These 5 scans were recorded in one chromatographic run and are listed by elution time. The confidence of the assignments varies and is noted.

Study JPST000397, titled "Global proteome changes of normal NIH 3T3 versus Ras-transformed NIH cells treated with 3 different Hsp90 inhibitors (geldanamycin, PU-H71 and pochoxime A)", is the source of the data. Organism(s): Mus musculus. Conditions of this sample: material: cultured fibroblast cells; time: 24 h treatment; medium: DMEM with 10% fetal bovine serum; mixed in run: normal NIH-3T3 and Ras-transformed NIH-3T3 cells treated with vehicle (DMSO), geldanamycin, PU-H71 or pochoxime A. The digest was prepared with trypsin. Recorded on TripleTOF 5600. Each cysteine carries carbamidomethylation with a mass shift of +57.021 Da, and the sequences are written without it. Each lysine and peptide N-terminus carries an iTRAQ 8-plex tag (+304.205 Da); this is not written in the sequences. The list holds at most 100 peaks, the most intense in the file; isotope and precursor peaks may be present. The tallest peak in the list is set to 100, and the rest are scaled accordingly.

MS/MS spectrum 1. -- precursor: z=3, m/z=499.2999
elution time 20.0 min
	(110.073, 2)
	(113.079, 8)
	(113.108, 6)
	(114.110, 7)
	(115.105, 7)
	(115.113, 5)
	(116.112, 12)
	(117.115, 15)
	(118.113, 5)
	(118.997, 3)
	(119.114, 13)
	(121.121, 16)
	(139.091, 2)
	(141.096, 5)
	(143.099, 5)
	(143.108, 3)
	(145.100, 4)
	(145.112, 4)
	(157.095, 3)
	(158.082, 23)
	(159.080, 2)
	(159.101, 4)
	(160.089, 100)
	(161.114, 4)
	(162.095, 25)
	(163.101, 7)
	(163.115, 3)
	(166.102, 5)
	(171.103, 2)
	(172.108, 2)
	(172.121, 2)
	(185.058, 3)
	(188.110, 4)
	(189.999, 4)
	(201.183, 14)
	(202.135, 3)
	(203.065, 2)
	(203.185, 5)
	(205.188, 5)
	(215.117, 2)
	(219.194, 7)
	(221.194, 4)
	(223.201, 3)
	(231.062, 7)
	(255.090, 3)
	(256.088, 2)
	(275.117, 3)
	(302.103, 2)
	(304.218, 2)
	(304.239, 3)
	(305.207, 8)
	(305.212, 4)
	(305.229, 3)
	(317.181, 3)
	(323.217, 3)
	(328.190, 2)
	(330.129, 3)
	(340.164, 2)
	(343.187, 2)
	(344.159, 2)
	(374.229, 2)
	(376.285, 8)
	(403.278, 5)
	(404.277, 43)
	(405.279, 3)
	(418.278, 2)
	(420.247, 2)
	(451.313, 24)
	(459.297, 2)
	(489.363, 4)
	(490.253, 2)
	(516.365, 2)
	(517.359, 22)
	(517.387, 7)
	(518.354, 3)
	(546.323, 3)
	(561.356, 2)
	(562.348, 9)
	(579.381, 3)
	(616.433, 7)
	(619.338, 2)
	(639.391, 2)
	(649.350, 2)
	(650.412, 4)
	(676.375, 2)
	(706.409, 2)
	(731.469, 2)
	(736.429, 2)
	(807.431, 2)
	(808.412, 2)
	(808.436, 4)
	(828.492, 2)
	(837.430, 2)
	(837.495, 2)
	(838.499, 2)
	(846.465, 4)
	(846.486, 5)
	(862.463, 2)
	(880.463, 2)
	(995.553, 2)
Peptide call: VLEEAAQK (60%); else none of these (40%)
Fragment ions: y1 +K = 451.31; y2 +Q = 579.38; y3 +A = 650.41; b1 +V = 404.28; b2 +L = 517.36; b5 +EEA = 846.49; y2-NH3 = 562.35; b5-H2O = 828.49; a1 = 376.29; a2 = 489.36; int(EEA) = 330.13; whole tag = 305.21; tag reporter = 113.11; tag reporter = 114.11; tag reporter = 115.11; tag reporter = 115.11; tag reporter = 116.11; tag reporter = 117.12; tag reporter = 118.11; tag reporter = 119.11; tag reporter = 121.12; b1 iso1 = 405.28

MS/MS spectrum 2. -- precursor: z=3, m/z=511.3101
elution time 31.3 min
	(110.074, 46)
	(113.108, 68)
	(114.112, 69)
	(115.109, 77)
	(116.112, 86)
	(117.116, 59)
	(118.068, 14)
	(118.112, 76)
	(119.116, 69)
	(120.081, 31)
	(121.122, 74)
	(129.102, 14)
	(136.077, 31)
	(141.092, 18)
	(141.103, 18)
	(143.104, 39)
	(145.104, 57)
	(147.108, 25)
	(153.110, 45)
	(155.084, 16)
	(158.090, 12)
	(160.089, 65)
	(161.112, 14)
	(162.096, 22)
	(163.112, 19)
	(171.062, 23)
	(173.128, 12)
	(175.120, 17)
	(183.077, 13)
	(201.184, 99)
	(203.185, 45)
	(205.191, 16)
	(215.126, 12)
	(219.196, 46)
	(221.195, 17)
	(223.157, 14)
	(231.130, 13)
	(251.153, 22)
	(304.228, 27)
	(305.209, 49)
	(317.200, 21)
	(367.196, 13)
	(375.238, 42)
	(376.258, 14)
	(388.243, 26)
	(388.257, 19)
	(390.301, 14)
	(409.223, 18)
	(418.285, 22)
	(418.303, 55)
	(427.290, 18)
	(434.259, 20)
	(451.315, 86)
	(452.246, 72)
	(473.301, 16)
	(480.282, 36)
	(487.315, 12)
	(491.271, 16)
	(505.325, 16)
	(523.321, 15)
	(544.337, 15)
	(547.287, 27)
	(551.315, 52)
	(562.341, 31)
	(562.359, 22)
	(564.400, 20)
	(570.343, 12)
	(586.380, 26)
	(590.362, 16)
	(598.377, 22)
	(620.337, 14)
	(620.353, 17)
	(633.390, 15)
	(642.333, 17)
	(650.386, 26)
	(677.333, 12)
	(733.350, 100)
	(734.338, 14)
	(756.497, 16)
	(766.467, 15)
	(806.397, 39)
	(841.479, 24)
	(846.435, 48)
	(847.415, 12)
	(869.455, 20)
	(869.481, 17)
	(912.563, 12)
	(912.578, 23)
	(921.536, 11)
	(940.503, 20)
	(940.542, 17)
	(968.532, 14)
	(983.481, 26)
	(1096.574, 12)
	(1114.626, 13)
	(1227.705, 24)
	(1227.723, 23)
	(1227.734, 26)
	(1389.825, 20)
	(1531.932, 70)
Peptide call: none found

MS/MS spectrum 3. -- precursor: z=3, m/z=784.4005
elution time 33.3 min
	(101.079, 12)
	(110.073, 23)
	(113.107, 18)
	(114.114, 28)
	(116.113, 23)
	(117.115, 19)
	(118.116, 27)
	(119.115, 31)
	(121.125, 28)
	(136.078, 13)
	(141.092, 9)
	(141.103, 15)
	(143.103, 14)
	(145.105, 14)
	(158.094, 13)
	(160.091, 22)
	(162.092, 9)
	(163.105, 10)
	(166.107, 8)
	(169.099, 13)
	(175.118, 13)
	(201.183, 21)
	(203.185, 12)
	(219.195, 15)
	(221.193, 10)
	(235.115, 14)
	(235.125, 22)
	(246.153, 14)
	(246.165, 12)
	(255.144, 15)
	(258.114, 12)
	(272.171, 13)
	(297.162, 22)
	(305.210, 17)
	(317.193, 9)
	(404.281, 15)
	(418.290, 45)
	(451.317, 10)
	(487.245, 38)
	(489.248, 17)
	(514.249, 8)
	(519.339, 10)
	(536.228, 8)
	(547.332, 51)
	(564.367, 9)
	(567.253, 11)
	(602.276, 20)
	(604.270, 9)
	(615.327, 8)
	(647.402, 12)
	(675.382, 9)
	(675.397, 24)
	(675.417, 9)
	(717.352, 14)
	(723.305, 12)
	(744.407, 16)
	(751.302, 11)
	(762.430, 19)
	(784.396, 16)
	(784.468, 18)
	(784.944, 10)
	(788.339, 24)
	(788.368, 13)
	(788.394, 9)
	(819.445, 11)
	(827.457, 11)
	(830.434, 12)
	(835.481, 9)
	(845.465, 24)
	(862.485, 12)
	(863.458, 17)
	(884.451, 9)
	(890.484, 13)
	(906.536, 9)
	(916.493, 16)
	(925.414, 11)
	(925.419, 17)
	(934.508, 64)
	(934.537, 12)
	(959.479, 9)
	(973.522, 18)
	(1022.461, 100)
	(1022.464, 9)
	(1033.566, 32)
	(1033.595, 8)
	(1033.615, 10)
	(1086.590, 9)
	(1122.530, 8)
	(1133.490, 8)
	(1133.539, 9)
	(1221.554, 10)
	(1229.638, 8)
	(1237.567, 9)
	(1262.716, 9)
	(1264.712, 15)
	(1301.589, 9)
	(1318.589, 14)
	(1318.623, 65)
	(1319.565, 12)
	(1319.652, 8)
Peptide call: unassigned

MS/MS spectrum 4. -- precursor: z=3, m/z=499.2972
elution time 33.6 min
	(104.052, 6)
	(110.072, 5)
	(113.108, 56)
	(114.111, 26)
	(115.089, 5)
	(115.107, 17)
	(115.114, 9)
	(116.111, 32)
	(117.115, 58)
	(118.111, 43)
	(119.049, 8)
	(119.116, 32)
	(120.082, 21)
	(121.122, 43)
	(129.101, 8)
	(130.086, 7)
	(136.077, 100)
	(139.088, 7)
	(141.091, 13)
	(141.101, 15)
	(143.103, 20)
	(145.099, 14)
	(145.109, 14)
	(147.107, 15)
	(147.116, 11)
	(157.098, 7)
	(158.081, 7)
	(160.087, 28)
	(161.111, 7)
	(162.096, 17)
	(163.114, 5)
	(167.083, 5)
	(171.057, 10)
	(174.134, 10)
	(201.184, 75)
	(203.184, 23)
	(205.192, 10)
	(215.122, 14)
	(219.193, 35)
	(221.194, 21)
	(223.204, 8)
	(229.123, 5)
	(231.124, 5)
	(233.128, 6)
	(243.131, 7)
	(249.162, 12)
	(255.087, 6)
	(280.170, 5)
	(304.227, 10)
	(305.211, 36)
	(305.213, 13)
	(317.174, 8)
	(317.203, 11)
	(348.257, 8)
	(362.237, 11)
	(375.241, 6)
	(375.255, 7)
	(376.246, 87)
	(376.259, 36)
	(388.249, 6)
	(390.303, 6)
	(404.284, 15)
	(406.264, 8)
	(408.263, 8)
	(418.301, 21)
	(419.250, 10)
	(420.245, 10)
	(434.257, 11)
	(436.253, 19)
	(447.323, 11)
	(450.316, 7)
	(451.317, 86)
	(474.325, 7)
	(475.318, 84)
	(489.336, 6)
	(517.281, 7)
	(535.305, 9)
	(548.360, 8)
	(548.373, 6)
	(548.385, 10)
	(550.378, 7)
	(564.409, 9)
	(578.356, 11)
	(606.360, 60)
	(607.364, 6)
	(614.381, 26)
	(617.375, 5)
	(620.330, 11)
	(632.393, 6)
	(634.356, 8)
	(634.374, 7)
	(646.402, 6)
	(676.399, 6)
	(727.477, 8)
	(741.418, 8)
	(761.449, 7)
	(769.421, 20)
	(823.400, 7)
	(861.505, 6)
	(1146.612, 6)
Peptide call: AVMYLYK (80%); else none of these (20%)
Fragment ions: y1 +K = 451.32; y2 +Y = 614.38; y3 +L = 727.48; b1 +A = 376.25; b2 +V = 475.32; b3 +M = 606.36; b4 +Y = 769.42; a1 = 348.26; a2 = 447.32; a3 = 578.36; immonium M = 104.05; immonium Y = 136.08; whole tag = 305.21; tag reporter = 113.11; tag reporter = 114.11; tag reporter = 115.11; tag reporter = 115.11; tag reporter = 116.11; tag reporter = 117.12; tag reporter = 118.11; tag reporter = 119.12; tag reporter = 121.12; b3 iso1 = 607.36

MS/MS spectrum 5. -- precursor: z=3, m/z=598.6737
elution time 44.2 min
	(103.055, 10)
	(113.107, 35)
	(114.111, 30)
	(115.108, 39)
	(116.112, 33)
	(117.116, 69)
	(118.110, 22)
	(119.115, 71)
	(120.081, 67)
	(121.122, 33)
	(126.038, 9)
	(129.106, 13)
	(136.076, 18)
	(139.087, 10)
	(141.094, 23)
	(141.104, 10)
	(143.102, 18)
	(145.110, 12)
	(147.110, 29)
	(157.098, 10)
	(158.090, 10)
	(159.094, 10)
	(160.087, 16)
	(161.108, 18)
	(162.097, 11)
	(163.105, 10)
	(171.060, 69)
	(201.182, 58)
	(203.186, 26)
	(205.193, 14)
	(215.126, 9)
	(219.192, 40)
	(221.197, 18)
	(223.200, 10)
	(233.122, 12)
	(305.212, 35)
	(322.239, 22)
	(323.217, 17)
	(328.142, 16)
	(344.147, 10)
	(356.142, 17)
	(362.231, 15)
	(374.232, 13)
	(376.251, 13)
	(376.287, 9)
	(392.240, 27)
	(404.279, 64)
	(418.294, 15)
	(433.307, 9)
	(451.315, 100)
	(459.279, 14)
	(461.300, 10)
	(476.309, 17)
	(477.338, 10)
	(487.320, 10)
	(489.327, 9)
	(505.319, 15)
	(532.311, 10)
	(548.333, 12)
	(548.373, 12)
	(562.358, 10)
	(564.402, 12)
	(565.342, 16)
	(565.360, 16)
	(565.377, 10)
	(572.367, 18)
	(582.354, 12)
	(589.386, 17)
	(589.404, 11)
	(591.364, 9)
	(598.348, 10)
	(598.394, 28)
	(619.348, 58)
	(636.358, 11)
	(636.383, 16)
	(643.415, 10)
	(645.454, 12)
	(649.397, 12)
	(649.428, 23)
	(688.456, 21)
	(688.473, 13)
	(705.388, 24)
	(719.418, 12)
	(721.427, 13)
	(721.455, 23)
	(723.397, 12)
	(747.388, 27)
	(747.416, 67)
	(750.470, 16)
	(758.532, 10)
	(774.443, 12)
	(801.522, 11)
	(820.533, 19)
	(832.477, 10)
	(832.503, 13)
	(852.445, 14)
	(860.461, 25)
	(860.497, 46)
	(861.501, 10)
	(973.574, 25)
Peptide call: SIMSFFQPTK (80%); else none of these (20%)
Fragment ions: y1 +K = 451.32; y3 +PT = 649.43; b1 +S = 392.24; b2 +I = 505.32; b3 +M = 636.36; b4 +S = 723.40; y1-H2O = 433.31; b2-H2O = 487.32; b4-H2O = 705.39; b5-H2O = 852.45; a2 = 477.34; whole tag = 305.21; tag reporter = 113.11; tag reporter = 114.11; tag reporter = 115.11; tag reporter = 116.11; tag reporter = 117.12; tag reporter = 118.11; tag reporter = 119.12; tag reporter = 121.12